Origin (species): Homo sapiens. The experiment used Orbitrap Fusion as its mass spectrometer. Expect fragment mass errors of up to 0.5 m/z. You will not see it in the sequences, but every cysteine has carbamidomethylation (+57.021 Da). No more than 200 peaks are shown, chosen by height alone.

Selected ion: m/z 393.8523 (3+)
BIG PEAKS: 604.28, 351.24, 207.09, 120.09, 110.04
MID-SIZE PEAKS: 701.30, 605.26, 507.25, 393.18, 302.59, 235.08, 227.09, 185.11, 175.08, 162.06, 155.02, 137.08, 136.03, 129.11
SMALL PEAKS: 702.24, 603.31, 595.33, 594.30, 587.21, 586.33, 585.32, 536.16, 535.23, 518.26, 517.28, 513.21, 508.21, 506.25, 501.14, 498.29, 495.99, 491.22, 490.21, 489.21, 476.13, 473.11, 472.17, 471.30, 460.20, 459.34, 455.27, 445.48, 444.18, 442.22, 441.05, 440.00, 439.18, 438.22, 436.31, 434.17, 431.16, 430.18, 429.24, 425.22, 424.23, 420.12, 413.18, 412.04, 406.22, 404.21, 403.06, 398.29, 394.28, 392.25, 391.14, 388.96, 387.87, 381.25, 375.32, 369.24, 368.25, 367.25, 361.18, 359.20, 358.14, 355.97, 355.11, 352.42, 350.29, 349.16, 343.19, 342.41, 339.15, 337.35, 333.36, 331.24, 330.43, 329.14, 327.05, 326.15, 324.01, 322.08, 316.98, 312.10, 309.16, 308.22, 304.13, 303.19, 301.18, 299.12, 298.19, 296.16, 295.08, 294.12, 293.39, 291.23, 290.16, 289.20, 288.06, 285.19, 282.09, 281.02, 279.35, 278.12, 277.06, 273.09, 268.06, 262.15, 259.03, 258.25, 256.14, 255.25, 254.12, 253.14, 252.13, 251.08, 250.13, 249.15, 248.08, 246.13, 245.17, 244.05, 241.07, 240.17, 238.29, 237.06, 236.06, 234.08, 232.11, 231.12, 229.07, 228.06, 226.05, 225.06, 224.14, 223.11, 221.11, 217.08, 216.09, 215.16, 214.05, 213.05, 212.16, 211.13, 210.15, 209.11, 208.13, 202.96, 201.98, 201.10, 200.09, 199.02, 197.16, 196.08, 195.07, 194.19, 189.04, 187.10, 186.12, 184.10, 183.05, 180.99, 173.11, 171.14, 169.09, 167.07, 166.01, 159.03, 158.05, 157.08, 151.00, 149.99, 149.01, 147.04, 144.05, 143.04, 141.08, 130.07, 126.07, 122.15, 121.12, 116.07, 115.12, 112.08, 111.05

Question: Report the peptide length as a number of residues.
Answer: Number of residues: 10.

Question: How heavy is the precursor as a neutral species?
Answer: 1178.535 Da; that is (m/z − 1.00728) times 3.

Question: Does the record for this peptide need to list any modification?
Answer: Affirmative: a heavy SILAC label on R10.

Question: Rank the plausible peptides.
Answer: SFEDPPNHAR[+10.0083] [99%]

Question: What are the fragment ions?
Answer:
* 110.04 = Imm-H
* 120.09 = Imm-F
* 167.07 = y1-H2O
* 185.11 = y1
* 207.09 = a2
* 235.08 = b2
* 256.14 = y2
* 302.59 = y5²⁺
* 351.24 = y6²⁺
* 507.25 = y4
* 508.21 = y4 isotope
* 604.28 = y5
* 605.26 = y5 isotope
* 701.30 = y6
* 702.24 = y6 isotope